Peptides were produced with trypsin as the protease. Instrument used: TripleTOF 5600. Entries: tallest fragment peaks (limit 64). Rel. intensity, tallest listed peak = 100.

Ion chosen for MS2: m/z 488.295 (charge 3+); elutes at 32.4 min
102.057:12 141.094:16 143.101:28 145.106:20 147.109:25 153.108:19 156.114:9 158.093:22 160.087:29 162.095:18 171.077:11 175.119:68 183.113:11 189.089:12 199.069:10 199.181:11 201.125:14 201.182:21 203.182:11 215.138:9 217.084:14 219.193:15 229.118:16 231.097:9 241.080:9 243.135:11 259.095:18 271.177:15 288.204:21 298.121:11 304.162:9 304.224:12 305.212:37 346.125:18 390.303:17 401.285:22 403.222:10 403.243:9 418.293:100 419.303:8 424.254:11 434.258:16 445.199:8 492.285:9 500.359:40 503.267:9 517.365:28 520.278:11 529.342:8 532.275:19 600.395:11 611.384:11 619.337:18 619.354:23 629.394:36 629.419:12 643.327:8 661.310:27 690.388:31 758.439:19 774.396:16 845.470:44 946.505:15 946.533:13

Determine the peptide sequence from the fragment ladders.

A precursor at m/z 488.295 with charge 3+ means a neutral mass of 1461.863 Da.

y series, C-terminal end first, starting from the mass of water plus a proton (19.018):
y1 175.119: +156.101 = R
y2 288.204: +113.085 = L/I
y3 401.285: +113.081 = L/I
y4 500.359: +99.074 = V
y5 629.394: +129.035 = E
y6 758.439: +129.045 = E
y7 845.470: +87.031 = S
y8 946.533: +101.063 = T
Remainder from the last y ion to MH+: 516.34 = a gap, not read here

Here is the b series, read from the N-terminus and starting from a proton (1.007):
b1 418.293: +417.286 = L/I with the terminal +304.21
b2 517.365: +99.072 = V

Match = (+304.21)-IVTSEEVIIR, mass (calc.) = 1461.871 Da. The mass differences alone cannot distinguish L from I.

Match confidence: 99%
Assignments:
| m/z | ion |
|---|---|
| 175.119 | y1 |
| 288.204 | y2 |
| 401.285 | y3 |
| 500.359 | y4 |
| 629.394 | y5 |
| 758.439 | y6 |
| 845.470 | y7 |
| 946.533 | y8 |
| 418.293 | b1 |
| 517.365 | b2 |
| 158.093 | y1-NH3 |
| 271.177 | y2-NH3 |
| 611.384 | y5-H2O |
| 600.395 | b3-H2O |
| 390.303 | a1 |
| 346.125 | int(SEE) |
| 305.212 | whole tag |